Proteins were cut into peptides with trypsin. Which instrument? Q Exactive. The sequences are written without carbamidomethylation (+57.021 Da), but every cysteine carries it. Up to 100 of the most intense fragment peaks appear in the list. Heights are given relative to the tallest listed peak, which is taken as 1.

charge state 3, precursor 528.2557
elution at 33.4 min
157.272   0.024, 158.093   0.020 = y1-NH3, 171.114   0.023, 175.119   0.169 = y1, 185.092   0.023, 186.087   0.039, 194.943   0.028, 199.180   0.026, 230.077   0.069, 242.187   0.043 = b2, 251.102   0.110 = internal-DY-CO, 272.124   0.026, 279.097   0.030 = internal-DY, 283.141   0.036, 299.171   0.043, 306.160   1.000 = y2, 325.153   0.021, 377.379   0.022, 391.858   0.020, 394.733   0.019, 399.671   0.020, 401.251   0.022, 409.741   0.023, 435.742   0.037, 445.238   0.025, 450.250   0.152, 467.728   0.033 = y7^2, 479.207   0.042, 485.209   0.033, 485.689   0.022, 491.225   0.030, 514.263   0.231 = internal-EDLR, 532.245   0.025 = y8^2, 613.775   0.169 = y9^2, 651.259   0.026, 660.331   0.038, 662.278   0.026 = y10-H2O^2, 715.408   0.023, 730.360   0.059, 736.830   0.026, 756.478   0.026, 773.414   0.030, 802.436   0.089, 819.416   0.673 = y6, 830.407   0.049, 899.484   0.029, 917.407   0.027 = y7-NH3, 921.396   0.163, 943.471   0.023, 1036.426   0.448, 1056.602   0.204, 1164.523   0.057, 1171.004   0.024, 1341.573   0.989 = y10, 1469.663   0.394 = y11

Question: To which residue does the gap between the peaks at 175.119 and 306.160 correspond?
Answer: Observed 131.041, residue mass 131.040, matched to methionine (M).

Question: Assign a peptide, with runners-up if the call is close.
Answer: LKDYEDLREDMR
Assignment confidence: very strong, 99%
Competing matches: n/a

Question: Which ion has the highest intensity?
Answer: Peak at m/z 306.160, assigned y2: the last 2 residues (MR), charge 1+.

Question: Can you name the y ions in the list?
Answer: y1, y2, y6, y7, y8, y9, y10 and y11.

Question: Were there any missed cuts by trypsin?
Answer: 2 skipped, after K2 and R8.